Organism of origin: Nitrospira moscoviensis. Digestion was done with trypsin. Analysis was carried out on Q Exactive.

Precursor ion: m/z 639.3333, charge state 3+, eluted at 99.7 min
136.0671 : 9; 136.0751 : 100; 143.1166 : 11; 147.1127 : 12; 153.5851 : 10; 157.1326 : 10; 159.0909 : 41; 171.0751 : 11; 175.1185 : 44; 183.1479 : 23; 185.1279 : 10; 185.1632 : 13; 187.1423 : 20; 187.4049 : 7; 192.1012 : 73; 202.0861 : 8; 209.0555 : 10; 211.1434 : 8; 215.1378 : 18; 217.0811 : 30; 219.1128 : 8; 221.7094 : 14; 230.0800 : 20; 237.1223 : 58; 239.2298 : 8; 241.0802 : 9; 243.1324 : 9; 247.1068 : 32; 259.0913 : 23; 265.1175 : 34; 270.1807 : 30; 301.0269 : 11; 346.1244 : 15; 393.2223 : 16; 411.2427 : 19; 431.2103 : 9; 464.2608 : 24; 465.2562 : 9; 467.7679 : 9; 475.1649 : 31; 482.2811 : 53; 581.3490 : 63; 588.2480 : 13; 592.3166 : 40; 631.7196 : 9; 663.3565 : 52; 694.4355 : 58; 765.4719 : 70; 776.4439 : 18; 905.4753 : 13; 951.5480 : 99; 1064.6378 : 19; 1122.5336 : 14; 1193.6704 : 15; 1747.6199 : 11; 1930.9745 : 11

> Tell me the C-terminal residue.
R, that is, arginine.

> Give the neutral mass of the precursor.
With 1.00728 as the proton mass, (m/z − 1.00728) × 3 = 1914.978 Da.

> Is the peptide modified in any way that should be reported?
Nope.

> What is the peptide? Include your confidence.
* YTLSEEEIWAIVAHVR 0.99

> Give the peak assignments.
Y immonium	136.0751
int(AI-CO)	157.1326
W immonium	159.0909
y1	175.1185
int(AI)	185.1279
int(TL-CO)	187.1423
int(TL)	215.1378
int(SE)	217.0811
a2	237.1223
int(EE-H2O)	241.0802
int(EI)	243.1324
b2-H2O	247.1068
int(EE)	259.0913
b2	265.1175
int(SEE)	346.1244
y3	411.2427
int(TLSE)	431.2103
y4-NH3	465.2562
y8-NH3++	467.7679
int(SEEE)	475.1649
y4	482.2811
y5	581.3490
y6	694.4355
y7	765.4719
y8	951.5480
y9	1064.6378
y10	1193.6704